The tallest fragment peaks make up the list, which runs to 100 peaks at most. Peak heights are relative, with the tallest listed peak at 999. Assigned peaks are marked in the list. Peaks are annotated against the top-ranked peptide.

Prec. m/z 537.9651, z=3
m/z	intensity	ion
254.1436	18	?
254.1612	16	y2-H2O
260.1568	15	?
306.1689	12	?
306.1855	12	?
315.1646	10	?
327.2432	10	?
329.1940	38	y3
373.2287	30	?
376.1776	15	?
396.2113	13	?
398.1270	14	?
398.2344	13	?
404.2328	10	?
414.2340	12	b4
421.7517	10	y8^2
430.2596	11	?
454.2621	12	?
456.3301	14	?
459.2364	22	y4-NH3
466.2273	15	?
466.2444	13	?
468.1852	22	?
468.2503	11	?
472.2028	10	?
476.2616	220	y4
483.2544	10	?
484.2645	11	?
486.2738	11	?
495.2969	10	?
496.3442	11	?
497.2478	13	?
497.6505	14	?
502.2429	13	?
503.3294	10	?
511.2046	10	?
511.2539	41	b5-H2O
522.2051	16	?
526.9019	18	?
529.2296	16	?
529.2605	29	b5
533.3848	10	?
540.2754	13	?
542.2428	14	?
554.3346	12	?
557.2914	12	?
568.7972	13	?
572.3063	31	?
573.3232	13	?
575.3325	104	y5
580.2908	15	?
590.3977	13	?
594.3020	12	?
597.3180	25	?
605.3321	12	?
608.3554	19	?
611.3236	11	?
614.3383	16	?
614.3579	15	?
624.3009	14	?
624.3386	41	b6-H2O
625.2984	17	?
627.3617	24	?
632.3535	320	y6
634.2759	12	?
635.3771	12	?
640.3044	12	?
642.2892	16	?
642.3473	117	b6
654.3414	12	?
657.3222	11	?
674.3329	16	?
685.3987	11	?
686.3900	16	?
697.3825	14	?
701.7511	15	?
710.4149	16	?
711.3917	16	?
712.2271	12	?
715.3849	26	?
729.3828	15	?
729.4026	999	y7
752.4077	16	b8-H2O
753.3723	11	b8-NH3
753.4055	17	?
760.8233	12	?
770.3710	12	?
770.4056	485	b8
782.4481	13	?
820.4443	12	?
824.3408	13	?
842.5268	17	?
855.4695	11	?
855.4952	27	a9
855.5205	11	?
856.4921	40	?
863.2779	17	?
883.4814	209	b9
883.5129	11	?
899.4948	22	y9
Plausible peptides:
#1 KLDGDIAGLPGVFGPR (confident, 99%)
Modifications: none
Elemental formula: C73H118N20O21
Calculated monoisotopic mass: 1610.8780 Da
Precursor mass error: -2.8 ppm
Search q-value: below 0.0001
Protein match: Methyltransferase (CCNA_01056, A0A0H3C6D5)
Protein positions: 147-162
Neutral mass: 1610.873 Da

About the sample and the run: Taxon: Caulobacter vibrioides NA1000. The sample: strain: NA1000; material: whole cells. Proteins were digested with trypsin. The mass spectrometer used for acquisition was timsTOF Pro.